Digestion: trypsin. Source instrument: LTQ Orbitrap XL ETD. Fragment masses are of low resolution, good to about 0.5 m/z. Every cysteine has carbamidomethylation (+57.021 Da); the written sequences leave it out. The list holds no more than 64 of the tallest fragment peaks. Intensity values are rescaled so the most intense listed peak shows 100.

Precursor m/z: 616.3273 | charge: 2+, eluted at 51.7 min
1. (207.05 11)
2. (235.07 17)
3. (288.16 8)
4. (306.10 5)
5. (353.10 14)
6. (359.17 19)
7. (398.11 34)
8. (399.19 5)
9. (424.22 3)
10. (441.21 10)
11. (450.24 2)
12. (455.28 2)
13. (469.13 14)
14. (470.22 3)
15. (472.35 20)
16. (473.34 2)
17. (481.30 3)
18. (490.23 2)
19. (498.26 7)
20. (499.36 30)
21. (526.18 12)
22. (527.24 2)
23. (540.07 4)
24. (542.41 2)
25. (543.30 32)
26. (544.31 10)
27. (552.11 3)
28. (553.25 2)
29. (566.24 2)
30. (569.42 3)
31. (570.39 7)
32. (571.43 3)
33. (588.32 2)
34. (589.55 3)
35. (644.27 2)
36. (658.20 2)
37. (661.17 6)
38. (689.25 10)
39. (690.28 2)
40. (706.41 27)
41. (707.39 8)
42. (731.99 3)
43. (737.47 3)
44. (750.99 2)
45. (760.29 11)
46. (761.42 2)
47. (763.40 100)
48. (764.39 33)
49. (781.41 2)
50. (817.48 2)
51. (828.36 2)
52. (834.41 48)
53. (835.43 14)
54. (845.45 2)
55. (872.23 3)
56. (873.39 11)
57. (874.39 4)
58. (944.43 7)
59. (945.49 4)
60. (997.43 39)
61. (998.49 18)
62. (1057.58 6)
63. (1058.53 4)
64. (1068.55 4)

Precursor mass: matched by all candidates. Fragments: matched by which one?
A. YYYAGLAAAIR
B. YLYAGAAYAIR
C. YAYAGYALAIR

C = YAYAGYALAIR. Count the b and y ions that match: 7 for A, 6 for B and 19 for C.

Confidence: 99%
Peak annotations:
763.40: y7
834.41: y8
997.43: y9
398.11: b3
764.39: y7 isotope
543.30: y5
499.36: y9(2+)
706.41: y6
472.35: y4
359.17: y3
998.49: y9 isotope
235.07: b2
835.43: y8 isotope
469.13: b4
526.18: b5
760.29: b7
207.05: a2
873.39: b8
689.25: b6
544.31: y5 isotope
441.21: a4
288.16: y2
707.39: y6 isotope
944.43: b9
1057.58: b10
399.19: b3 isotope
1068.55: y10
945.49: b9 isotope
874.39: b8 isotope
1058.53: b10 isotope
470.22: b4 isotope
473.34: y4 isotope
690.28: b6 isotope
817.48: y8-NH3
761.42: b7 isotope
455.28: y4-NH3
527.24: b5 isotope